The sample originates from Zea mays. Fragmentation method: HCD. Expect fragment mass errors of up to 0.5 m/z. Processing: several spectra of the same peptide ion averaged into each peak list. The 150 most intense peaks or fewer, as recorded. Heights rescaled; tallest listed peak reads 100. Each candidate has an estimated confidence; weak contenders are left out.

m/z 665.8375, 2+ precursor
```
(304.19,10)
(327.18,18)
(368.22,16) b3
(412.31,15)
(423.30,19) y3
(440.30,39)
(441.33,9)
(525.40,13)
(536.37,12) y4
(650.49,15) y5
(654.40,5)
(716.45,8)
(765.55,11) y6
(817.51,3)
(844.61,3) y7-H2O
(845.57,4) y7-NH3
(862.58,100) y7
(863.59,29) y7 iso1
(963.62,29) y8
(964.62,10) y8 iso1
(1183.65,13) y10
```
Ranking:
- FGYTPDNLIYK (0.99)
Mods: none; Intensity explained: 69%; Order taken from the database: G2-Y3, I9-K11